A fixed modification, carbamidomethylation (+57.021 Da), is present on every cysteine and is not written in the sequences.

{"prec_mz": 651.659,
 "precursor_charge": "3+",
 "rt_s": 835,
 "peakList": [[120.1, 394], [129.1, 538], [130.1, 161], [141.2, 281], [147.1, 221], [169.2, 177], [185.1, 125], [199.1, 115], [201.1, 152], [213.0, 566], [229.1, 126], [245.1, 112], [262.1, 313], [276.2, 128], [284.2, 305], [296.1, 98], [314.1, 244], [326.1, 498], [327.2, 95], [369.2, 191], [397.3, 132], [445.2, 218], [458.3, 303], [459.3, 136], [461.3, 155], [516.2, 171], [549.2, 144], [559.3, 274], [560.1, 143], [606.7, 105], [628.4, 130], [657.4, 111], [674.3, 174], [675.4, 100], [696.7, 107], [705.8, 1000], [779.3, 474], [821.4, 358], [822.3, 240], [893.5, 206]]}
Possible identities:
#1 APDLFPTDFKFDTPVDK (99%)
Elemental formula: C92H133N19O28
Monoisotopic mass: 1951.9567 Da
Explained intensity: 61%
Cleavages seen: 12 of 16
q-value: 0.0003
Assignments:
120.1  imm F
129.1  y(1)-H2O
141.2  a(2)
147.1  y(1)
169.2  b(2)
245.1  y(2)-NH3
262.1  y(2)
284.2  b(3)
369.2  a(4)
397.3  b(4)
458.3  y(4)
549.2  y(9)++
559.3  y(5)
606.7  y(10)++
674.3  y(6)
675.4  y(6) isotope
705.8  y(12)++
779.3  y(13)++
821.4  y(7)
822.3  y(7) isotope

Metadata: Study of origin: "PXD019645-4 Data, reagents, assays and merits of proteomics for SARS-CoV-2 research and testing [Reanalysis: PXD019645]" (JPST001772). The proteins were cleaved with trypsin. Tandem mass spectra were obtained on Orbitrap Fusion Lumos. Low-resolution MS/MS; allow 0.5 m/z on fragment masses.